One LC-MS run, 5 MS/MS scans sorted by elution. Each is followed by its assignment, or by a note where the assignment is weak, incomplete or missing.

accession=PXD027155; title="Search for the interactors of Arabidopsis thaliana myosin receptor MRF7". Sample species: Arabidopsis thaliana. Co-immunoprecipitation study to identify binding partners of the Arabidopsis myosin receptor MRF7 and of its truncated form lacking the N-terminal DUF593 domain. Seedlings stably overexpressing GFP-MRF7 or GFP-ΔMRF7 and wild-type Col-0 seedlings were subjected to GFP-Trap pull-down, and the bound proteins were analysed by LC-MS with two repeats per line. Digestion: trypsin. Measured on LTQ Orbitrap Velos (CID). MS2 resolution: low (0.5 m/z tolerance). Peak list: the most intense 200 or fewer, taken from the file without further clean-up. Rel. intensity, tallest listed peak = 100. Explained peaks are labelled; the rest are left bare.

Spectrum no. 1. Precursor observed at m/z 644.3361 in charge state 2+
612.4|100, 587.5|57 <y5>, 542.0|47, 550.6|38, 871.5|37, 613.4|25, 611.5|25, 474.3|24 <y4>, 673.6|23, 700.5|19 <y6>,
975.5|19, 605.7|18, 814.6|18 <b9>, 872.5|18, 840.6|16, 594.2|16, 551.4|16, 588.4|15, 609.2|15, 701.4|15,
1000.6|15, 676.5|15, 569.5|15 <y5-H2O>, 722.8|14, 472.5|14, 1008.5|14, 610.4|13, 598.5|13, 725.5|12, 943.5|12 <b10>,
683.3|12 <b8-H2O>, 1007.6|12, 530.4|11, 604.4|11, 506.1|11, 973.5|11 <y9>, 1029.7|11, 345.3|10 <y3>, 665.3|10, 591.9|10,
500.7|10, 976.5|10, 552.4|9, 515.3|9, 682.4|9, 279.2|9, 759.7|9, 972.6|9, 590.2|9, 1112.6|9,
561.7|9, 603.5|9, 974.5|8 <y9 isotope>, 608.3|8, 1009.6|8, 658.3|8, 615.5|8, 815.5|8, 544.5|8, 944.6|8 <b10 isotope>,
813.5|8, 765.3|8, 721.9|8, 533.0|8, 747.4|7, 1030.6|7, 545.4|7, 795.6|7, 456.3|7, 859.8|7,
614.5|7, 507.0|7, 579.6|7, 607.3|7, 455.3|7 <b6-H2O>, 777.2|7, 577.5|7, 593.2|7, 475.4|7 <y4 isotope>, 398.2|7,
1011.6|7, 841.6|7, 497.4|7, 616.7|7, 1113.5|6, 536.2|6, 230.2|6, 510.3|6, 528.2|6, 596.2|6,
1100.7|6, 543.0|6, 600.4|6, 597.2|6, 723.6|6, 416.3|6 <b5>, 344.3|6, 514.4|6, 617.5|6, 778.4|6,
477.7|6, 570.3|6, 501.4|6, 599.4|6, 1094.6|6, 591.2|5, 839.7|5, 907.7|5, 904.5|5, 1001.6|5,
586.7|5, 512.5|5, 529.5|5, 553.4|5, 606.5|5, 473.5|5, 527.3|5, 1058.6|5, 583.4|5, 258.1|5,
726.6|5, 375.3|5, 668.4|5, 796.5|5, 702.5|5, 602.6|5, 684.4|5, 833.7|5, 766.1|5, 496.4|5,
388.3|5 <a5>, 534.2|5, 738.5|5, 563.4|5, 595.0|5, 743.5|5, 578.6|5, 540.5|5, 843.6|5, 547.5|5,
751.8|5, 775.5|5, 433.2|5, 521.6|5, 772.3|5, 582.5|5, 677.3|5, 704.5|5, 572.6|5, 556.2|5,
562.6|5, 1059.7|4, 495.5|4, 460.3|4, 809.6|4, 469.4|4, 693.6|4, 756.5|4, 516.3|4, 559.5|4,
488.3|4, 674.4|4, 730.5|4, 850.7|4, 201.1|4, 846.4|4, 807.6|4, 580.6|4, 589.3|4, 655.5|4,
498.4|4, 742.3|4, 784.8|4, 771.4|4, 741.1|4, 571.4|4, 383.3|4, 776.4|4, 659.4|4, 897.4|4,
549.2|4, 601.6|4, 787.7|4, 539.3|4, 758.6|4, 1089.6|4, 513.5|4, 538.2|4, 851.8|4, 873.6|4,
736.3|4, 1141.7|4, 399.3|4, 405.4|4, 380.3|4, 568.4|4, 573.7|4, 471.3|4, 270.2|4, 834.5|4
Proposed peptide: GEAGTGN(deam)IIEAVR
Estimated confidence: fairly confident, 95%
Mass error: +8.5 ppm; Measured neutral mass: 1286.658 Da; Residues the ladder does not order: G1-G4, G6-N7, A11-R13

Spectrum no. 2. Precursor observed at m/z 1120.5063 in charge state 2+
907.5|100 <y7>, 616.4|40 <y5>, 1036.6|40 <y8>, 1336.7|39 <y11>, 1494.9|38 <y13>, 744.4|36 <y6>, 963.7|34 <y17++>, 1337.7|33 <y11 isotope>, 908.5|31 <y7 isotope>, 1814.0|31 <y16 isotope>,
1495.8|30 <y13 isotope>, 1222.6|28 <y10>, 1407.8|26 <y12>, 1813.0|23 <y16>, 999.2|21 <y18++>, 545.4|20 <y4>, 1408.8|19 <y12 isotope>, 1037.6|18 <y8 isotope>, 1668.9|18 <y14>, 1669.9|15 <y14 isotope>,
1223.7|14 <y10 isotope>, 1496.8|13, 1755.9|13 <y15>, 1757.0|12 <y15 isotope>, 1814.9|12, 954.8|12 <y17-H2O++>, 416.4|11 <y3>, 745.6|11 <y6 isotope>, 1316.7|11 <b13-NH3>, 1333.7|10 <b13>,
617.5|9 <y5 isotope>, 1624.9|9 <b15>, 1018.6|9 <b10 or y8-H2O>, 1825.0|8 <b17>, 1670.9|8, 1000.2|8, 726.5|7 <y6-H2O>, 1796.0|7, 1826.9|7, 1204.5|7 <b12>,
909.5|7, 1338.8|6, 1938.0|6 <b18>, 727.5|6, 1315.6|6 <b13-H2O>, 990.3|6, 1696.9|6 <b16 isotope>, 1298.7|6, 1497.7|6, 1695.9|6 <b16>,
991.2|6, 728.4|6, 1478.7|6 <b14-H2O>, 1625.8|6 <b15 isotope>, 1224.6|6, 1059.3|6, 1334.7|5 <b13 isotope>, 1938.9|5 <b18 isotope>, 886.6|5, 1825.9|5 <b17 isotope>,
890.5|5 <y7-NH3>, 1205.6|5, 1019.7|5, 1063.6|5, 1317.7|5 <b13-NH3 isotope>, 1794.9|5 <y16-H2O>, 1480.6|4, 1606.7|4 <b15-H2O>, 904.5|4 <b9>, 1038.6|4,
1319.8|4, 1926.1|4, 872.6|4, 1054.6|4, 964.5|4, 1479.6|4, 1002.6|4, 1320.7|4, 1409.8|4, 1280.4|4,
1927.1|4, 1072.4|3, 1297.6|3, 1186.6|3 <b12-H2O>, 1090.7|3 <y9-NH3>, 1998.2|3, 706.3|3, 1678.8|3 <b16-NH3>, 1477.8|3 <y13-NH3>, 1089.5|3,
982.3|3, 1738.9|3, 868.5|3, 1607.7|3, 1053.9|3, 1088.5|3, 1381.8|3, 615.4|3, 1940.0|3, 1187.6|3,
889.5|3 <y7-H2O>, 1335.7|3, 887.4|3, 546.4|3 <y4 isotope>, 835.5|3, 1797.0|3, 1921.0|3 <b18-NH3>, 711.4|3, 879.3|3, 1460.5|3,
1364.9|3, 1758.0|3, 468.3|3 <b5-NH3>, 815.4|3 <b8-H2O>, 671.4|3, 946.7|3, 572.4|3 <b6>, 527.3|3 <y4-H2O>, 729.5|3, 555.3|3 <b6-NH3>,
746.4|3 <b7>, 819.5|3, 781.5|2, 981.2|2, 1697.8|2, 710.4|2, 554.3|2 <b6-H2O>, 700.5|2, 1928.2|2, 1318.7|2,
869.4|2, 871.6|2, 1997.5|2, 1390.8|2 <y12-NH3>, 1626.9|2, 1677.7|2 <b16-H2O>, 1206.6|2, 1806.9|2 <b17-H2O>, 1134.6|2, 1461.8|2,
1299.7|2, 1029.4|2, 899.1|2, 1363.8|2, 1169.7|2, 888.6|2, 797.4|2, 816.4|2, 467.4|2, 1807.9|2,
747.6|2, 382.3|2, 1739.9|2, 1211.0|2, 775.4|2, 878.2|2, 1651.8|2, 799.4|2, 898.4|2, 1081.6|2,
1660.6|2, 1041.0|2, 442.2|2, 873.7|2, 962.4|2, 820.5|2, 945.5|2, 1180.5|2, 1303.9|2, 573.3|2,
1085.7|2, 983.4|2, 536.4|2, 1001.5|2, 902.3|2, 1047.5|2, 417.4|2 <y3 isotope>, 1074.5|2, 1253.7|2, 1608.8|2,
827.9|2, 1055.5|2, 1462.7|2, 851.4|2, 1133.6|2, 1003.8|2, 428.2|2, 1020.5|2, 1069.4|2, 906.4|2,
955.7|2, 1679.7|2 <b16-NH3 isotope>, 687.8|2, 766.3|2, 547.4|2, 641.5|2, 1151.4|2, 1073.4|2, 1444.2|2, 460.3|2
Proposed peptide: DQALGSC(pam)SANDAEYQAELQR
Estimated confidence: fairly confident, 90%
Mass error: +7.5 ppm; Protein: GTD-binding domain-containing protein (At2g24140, A0A1P8AZT2); Measured neutral mass: 2238.998 Da; Residues the ladder does not order: D1-Q2, D11-A12, Q19-R20

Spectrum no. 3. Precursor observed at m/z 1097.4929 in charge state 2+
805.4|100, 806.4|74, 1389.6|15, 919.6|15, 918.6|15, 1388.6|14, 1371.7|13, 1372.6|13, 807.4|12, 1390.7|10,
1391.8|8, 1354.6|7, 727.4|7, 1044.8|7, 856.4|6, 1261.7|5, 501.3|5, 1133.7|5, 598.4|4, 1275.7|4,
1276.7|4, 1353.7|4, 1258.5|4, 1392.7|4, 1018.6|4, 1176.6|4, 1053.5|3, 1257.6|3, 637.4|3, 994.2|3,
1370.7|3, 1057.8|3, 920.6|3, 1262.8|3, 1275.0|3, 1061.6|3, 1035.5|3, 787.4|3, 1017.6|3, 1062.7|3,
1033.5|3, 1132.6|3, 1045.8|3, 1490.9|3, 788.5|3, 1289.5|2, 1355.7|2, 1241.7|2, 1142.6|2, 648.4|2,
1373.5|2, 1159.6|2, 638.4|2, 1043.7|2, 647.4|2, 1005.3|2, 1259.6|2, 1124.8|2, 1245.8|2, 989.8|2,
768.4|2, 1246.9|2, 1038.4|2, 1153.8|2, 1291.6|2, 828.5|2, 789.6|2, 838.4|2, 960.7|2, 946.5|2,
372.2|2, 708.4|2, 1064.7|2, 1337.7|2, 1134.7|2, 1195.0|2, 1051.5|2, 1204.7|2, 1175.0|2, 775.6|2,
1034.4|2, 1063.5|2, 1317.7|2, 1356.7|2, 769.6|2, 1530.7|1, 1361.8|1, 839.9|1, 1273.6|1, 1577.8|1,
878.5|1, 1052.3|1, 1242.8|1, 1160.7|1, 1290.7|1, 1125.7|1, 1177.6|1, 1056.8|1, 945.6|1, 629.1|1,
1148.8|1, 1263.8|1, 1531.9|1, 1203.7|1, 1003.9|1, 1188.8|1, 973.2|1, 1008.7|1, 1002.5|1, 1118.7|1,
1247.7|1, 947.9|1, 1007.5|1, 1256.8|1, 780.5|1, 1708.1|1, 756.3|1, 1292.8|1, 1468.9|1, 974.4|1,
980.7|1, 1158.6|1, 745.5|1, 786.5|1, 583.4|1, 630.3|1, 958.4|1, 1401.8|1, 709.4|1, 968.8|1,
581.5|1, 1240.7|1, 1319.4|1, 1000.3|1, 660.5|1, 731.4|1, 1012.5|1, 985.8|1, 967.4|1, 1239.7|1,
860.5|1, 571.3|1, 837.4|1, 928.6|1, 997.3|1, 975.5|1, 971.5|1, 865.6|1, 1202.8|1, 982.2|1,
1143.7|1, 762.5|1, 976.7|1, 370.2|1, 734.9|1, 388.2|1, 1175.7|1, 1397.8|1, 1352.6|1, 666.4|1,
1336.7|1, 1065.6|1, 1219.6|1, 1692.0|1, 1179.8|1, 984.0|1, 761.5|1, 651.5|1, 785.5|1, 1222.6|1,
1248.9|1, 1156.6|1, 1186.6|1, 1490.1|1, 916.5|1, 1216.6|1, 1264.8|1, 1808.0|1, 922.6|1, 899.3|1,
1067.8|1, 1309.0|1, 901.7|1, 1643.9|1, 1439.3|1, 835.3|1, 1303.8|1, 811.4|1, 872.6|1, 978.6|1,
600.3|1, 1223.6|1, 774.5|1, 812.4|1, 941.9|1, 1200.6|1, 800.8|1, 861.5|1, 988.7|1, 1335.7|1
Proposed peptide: not identified
Measured neutral mass: 2192.971 Da

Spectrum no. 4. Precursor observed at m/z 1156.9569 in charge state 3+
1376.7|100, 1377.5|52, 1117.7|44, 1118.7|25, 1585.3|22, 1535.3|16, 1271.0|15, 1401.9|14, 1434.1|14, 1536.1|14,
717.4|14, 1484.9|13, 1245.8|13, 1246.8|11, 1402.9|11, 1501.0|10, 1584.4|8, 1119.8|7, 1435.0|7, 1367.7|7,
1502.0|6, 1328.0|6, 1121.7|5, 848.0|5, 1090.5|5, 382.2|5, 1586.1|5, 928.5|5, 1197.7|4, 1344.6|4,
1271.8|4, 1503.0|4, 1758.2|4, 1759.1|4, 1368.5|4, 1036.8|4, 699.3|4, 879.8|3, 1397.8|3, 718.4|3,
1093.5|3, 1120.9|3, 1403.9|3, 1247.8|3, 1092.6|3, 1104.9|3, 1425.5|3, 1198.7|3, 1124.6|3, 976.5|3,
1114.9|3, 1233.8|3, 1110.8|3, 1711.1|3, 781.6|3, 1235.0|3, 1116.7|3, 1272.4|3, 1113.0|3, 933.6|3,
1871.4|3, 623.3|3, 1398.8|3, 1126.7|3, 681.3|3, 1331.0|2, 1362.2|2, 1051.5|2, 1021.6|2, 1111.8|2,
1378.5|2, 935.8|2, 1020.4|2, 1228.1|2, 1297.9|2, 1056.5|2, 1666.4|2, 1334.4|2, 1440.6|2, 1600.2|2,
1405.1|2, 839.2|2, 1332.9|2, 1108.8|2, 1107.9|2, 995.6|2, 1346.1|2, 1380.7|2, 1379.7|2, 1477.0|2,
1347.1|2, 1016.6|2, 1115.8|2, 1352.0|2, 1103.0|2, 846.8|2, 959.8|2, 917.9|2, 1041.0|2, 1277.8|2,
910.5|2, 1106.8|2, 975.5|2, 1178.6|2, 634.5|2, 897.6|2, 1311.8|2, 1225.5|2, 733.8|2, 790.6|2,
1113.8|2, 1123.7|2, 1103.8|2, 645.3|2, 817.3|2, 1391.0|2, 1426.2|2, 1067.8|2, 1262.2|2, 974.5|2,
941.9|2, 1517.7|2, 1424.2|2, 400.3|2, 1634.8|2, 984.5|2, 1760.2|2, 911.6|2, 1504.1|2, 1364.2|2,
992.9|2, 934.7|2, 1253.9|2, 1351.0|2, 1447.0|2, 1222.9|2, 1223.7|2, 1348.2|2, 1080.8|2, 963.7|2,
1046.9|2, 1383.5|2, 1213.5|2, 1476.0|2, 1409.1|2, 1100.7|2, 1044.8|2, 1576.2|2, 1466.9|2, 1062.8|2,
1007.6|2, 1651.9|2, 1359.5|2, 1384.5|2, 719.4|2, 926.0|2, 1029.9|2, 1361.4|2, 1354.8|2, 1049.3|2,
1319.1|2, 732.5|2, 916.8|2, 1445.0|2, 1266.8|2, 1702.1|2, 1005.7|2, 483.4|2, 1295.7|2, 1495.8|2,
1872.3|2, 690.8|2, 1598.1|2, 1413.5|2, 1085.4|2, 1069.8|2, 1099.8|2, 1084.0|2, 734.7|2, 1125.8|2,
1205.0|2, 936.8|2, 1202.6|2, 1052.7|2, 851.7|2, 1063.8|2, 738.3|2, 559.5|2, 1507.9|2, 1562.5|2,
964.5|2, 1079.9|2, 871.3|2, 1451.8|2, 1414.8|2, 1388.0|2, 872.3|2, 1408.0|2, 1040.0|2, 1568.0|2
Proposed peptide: unknown
Measured neutral mass: 3467.849 Da

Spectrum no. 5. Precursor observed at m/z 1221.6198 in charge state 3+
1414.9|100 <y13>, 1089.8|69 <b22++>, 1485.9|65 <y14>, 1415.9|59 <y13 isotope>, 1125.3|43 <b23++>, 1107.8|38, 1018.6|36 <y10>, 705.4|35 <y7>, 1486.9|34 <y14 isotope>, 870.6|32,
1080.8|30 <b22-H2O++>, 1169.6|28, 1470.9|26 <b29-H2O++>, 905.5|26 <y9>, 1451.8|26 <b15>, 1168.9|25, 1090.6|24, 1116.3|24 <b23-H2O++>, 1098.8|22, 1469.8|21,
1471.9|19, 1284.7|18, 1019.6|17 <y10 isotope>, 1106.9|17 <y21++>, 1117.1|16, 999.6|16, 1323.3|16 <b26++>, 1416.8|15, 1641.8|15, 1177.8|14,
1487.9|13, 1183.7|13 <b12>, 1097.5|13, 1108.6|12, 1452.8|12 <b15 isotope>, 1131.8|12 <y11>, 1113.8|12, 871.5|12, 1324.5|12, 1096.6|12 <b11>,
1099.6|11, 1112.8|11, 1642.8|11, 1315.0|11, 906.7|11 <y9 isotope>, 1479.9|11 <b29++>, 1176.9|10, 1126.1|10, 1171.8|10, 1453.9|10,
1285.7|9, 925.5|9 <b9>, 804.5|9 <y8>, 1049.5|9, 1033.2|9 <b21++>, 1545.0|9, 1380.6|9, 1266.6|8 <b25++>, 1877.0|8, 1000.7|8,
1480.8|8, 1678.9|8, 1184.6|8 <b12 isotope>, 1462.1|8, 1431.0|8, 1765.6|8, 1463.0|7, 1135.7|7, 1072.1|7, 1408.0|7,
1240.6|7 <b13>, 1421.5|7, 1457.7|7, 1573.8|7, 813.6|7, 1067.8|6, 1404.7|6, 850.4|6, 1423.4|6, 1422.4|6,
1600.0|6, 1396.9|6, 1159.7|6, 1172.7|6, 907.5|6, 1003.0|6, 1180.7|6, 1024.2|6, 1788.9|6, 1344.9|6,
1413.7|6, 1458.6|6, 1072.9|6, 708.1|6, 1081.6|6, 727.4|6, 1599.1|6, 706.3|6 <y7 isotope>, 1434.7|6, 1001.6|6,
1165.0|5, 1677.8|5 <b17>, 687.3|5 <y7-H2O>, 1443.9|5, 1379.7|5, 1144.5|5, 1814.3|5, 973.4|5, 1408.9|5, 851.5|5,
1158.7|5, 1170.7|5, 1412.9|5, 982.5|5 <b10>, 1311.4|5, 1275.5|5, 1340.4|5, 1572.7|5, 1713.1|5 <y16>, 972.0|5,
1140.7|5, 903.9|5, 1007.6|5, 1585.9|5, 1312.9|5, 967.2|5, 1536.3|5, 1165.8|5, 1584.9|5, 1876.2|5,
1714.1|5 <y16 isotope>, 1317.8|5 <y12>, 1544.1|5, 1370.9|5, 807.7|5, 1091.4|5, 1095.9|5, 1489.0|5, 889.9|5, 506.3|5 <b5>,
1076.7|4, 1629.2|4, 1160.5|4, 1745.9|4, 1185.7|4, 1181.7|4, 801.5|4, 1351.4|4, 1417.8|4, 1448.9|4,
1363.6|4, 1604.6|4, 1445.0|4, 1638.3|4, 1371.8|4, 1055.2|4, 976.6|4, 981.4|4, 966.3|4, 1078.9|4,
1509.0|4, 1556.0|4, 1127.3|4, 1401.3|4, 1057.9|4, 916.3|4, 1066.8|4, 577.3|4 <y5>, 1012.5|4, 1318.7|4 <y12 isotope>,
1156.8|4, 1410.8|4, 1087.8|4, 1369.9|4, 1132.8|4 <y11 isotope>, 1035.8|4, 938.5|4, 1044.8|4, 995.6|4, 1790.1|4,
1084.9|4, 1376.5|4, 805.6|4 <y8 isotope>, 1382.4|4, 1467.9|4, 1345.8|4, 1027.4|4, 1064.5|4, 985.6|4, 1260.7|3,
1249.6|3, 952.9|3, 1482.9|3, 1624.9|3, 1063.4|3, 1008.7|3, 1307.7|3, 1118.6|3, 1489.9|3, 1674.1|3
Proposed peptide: HGIVVSC(pam)SAGNSGPNPETATNIAPWILTVGASTVDR
Estimated confidence: doubtful, 30%
Could also be: other (leaning, 70%)
Measured neutral mass: 3661.838 Da